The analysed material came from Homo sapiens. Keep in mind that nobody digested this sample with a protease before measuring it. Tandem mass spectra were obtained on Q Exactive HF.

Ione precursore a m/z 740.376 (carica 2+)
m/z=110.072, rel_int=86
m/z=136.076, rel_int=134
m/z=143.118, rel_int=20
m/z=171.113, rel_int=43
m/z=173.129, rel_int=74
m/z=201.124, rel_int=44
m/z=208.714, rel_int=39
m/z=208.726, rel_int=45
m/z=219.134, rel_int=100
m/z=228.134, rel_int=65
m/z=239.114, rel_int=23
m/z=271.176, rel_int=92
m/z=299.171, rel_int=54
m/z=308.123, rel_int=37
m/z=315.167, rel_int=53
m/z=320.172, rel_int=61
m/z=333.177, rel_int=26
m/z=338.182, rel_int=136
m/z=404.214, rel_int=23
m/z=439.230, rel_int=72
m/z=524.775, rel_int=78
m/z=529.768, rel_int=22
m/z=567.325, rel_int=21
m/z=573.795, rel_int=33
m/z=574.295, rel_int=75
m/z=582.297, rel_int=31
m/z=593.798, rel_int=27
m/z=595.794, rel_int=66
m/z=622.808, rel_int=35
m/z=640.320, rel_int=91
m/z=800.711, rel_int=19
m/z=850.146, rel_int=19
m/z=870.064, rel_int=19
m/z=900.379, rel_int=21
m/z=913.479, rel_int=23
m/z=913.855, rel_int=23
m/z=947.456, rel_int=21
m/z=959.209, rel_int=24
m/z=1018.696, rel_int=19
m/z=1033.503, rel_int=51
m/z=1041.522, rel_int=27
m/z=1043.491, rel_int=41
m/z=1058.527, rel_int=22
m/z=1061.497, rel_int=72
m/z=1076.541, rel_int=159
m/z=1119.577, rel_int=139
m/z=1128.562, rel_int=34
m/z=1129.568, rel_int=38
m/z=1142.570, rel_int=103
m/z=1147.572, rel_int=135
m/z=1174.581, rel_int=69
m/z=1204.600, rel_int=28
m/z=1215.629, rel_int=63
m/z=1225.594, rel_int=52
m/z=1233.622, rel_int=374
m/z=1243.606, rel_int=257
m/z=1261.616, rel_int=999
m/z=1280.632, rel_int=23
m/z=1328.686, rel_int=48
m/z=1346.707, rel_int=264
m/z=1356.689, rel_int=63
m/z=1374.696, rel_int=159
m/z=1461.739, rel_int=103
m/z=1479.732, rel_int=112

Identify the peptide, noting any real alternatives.
SIHTKTTSGYAGGLS
Confidence: 0.99
Also possible: none in contention

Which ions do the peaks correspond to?
219.13 -> y(2); 333.18 -> y(4); 404.21 -> y(5); 1041.52 -> y(11); 1142.57 -> y(12); 640.32 -> y(13)²⁺; 201.12 -> b(2); 338.18 -> b(3); 439.23 -> b(4); 567.33 -> b(5); 913.48 -> b(9); 1076.54 -> b(10); 1147.57 -> b(11); 574.30 -> b(11)²⁺; 1204.60 -> b(12); 1261.62 -> b(13); 1374.70 -> b(14); 315.17 -> y(4)-H2O; 320.17 -> b(3)-H2O; 1058.53 -> b(10)-H2O; 529.77 -> b(10)-H2O²⁺; 1129.57 -> b(11)-H2O; 593.80 -> b(12)-H2O²⁺; 1243.61 -> b(13)-H2O; 1356.69 -> b(14)-H2O; 173.13 -> a(2); 1119.58 -> a(11); 1233.62 -> a(13); 1346.71 -> a(14); 143.12 -> internal-GL-CO; 171.11 -> internal-GL; 228.13 -> internal-GGL; 239.11 -> internal-HT; 299.17 -> internal-AGGL; 308.12 -> internal-SGY; 110.07 -> imm(H); 136.08 -> imm(Y)

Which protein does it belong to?
Keratin, type II cytoskeletal 8 (KRT8, P05787), residues 410 to 424.

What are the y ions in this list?
y2, y4, y5, y11, y12 and y13.

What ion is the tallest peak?
At m/z 1261.616: b(13), corresponding to the first 13 residues (SIHTKTTSGYAGG), charge 1+.